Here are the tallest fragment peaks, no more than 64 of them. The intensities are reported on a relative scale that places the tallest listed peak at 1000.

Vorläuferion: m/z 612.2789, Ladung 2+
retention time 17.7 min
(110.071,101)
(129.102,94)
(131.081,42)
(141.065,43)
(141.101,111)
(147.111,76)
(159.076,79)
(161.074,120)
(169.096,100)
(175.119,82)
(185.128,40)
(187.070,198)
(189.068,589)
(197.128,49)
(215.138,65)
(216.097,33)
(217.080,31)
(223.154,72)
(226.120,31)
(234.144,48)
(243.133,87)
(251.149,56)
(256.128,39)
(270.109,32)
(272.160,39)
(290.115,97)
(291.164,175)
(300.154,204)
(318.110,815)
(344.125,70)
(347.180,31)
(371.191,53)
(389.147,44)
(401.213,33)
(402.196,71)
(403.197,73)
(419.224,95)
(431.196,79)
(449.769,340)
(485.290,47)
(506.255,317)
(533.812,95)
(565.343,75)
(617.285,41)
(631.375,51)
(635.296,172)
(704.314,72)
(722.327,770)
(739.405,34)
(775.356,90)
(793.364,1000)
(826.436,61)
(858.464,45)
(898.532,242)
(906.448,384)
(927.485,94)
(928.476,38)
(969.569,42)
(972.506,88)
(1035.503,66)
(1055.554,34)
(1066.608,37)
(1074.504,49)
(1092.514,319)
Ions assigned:
m/z 129.102: y1-18
m/z 131.081: AS-28 internal
m/z 141.065: AS-18 internal
m/z 147.111: y1
m/z 159.076: AS internal
m/z 161.074: a2
m/z 185.128: LA internal
m/z 187.070: GE internal
m/z 189.068: b2
m/z 215.138: EL-28 internal
m/z 216.097: SQ internal
m/z 217.080: SE internal
m/z 234.144: y2
m/z 243.133: EL internal
m/z 272.160: LAS internal
m/z 290.115: a3
m/z 291.164: y3
m/z 300.154: GEL internal
m/z 318.110: b3
m/z 371.191: GELA internal
m/z 401.213: y4-18
m/z 402.196: y4-17
m/z 403.197: a4
m/z 419.224: y4
m/z 431.196: b4
m/z 506.255: y5
m/z 617.285: y6-18
m/z 635.296: y6
m/z 704.314: y7-18
m/z 722.327: y7
m/z 775.356: y8-18
m/z 793.364: y8
m/z 906.448: y9
m/z 1074.504: y11-18
m/z 1092.514: y11
Candidate sequences:
* MGELASESQGSK (confidence 0.99)
Chemical formula: C48H82N14O21S; Mass error: -5.5 ppm; Explained intensity: 75%; Bond coverage: 11 of 11; Taxon: Homo sapiens; Order not shown by the fragments: none
Further peaks fit a co-eluting peptide: APQTSSSPPPVR (2+), giving b2 169.096, y1 175.119, y5 565.343, y7 739.405, y8 826.436, y9 927.485

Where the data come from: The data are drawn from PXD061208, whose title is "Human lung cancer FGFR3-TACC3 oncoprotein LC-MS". Organism: Homo sapiens. Conditions of this sample: strain: A549; material: cell lysate immunoprecipitate; extract: anti-FLAG immunoprecipitation. Cleaved with trypsin. Instrument used: Orbitrap Exploris 480. Fragmentation used: HCD.